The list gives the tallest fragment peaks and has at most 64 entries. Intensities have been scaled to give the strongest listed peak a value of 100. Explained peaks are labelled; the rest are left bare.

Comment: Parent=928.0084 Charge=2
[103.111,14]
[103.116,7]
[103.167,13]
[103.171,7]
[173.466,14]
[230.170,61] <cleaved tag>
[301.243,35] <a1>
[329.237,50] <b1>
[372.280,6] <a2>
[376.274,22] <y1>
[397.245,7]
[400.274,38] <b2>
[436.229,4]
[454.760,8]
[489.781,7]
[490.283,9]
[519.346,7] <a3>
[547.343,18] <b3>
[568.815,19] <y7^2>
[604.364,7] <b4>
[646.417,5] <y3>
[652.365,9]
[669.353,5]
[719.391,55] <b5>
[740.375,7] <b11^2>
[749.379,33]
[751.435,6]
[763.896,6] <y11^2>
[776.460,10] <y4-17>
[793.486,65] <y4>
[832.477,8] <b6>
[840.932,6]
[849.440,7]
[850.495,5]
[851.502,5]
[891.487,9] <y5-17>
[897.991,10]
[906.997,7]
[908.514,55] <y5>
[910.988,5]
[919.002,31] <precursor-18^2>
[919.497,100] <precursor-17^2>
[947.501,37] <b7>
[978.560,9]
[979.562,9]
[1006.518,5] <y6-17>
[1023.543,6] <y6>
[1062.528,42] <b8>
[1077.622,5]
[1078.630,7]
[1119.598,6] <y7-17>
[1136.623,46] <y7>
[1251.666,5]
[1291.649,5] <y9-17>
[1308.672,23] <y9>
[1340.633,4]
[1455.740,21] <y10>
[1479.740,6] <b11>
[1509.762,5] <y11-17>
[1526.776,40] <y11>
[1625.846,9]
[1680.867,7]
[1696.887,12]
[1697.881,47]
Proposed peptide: (+229.16)-VAFGDIDDFNRK(+229.16) (99%)
Modified residues: a TMT 6/10/11-plex tag on the N-terminus and a TMT 6/10/11-plex tag on K12
Chemical formula: C78[13C]8H133N19[15N]2O24
Calculated mass: 1854.0041 Da
Bonds covered: 10 of 11
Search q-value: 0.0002
Protein match: Glucanase (CTHT_0031000, G0S477)
Protein positions: 358-369
Species: Chaetomium thermophilum
Precursor neutral mass: 1854.002 Da

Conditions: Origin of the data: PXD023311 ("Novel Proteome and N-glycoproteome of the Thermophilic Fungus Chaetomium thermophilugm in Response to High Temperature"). The sample was prepared from Thermochaetoides thermophila. Sample conditions: strain: CGMCC 3.17990; material: mycelium; medium: CCM medium; time: 3 days growth; temperature: 30, 50 and 55 °C mixed in one TMT set; fraction: 3. Proteolysis: trypsin. The spectra come from Q Exactive Plus, and fragmentation was by HCD.